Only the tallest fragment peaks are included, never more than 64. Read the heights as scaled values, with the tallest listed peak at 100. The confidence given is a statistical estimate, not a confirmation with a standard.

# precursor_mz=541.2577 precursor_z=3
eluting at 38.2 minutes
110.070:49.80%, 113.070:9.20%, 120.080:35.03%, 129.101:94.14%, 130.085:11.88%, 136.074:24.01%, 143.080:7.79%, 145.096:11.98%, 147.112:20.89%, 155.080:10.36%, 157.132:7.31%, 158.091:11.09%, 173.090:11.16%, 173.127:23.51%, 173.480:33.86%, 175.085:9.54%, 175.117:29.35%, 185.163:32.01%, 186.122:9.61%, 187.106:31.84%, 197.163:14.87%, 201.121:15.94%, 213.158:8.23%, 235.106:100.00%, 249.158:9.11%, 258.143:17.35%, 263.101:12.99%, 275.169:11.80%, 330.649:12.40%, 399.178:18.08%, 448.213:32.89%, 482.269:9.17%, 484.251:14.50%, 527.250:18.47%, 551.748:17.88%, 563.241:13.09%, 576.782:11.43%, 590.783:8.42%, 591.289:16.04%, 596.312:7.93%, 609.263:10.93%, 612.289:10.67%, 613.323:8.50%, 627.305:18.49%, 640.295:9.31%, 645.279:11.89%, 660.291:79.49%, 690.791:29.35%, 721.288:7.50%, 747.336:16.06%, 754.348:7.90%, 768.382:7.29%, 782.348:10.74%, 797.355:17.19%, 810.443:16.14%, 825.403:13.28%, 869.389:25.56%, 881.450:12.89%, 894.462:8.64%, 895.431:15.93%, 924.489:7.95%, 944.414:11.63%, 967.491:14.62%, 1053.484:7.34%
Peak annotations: 110.070 -> H immonium; 120.080 -> F immonium; 136.074 -> Y immonium; 158.091 -> y1-NH3; 175.117 -> y1; 330.649 -> y6²⁺; 399.178 -> y7²⁺; 448.213 -> y4; 551.748 -> y10²⁺; 563.241 -> y5; 609.263 -> y11²⁺; 660.291 -> y6; 690.791 -> y12²⁺; 747.336 -> y13²⁺; 797.355 -> y7; 825.403 -> b7; 944.414 -> y8
What it could be:
1) KLYDSAFHPDTGDR (confidence 99%)
PTMs: none; Chemical formula: C71H104N20O24; Error: -1.2 ppm; Backbone bonds with an ion: 10 of 13; Neutral mass: 1620.751 Da

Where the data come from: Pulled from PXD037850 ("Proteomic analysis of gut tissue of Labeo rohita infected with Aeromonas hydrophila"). The sample was prepared from Labeo rohita. Conditions of this sample: material: intestine tissue; treatment: vehicle (PBS injection); time: 48 hours post infection. Protein digestion was performed with trypsin. Instrument and fragmentation method: Orbitrap Fusion, HCD.